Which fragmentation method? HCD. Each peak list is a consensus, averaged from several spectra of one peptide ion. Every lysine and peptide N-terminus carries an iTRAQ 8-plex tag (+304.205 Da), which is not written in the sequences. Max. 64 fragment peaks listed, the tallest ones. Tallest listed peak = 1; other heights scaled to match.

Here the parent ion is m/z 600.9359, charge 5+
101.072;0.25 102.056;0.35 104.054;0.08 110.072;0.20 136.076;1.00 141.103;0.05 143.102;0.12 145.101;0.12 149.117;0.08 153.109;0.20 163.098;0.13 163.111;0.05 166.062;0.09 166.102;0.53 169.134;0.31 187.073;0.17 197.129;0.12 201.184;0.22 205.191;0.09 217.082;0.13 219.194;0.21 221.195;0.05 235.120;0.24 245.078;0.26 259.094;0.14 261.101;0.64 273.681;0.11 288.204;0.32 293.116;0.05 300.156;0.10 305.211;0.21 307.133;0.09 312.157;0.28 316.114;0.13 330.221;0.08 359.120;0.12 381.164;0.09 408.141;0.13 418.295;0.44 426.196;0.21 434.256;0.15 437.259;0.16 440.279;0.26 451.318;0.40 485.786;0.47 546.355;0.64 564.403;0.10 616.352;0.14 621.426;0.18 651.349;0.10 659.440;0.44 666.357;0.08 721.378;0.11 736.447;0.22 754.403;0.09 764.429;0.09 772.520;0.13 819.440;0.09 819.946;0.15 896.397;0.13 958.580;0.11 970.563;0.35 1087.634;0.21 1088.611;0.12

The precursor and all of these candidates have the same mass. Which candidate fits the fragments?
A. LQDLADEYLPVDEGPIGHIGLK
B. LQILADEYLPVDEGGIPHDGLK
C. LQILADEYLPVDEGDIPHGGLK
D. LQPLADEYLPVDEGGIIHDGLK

(B)
Tally of matched b and y ions: 5 for A, 15 for B, 11 for C and 7 for D.

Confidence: 0.99
Annotation:
- y1 +K, 451.318
- y2 +L, 564.403
- y3 +G, 621.426
- y4 +D, 736.447
- y5 2+ +H, 437.259
- y6 +P, 970.563
- y6 2+, 485.786
- y11 2+, 721.378
- y13 2+ +PV, 819.440
- b1 +L, 418.295
- b2 +Q, 546.355
- b3 +I, 659.440
- b4 +L, 772.520
- b6 +AD, 958.580
- b7 +E, 1087.634
- LAD internal, 300.156
- PVD internal, 312.157
- ADE internal, 316.114
- DEGG internal, 359.120
- DEY internal, 408.141
- immonium Q, 101.072
- immonium E, 102.056
- immonium H, 110.072
- immonium Y, 136.076
- cleaved tag, 305.211
- y13 2+ isotope, 819.946